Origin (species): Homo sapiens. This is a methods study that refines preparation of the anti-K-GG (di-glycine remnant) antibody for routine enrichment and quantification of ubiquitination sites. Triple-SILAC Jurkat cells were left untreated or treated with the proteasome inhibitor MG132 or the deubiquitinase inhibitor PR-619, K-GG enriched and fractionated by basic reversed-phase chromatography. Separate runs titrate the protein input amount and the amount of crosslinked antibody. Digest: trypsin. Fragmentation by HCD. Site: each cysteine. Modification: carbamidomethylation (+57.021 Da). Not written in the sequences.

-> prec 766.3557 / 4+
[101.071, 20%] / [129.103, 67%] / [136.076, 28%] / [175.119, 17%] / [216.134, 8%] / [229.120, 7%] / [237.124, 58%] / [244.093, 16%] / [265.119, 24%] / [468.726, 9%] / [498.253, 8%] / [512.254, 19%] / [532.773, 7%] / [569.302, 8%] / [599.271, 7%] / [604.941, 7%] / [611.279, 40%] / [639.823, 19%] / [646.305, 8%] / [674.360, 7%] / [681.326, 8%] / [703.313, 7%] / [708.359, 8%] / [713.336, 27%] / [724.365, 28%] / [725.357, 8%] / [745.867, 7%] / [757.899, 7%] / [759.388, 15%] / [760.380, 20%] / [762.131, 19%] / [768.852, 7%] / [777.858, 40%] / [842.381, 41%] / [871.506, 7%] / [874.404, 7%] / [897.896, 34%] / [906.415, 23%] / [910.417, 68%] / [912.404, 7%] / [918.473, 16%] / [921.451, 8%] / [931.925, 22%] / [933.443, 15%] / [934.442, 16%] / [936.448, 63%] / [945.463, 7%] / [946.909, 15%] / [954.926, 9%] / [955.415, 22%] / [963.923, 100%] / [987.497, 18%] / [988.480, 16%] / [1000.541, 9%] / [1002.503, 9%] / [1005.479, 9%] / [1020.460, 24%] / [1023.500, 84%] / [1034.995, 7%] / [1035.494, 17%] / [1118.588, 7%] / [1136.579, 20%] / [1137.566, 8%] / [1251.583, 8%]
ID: TYSKVESDLLDQEEM(ox)VDKPDIGSYER (prob. 0.99)
Chemical formula: C130H204N32O51S; Monoisotopic mass: 3061.4074 Da; Mass error: -4.5 ppm; Share of listed intensity explained: 71%; Backbone bonds with an ion: 15 of 25; Observed mass: 3061.394 Da
Peaks accounted for:
| m/z | ion |
|---|---|
| 101.071 | immonium Q |
| 136.076 | immonium Y |
| 175.119 | y1 |
| 216.134 | int. SK |
| 229.120 | int. VE |
| 237.124 | a2 |
| 244.093 | int. DQ |
| 265.119 | b2 |
| 468.726 | y8^2 |
| 512.254 | b9^2 |
| 532.773 | y9^2 |
| 611.279 | y5 |
| 639.823 | y11^2 |
| 681.326 | b12-18^2 |
| 708.359 | b6 |
| 713.336 | y12^2 |
| 724.365 | y6 |
| 768.852 | y13-18^2 |
| 777.858 | y13^2 |
| 842.381 | y14^2 |
| 897.896 | y15-17^2 |
| 906.415 | y15^2 |
| 910.417 | b8 |
| 931.925 | y16-64^2 |
| 933.443 | y24^3 |
| 936.448 | y8 |
| 954.926 | y16-18^2 |
| 955.415 | y16-17^2 |
| 963.923 | y16^2 |
| 1020.460 | y17^2 |
| 1023.500 | b9 |
| 1118.588 | b10-18 |
| 1136.579 | b10 |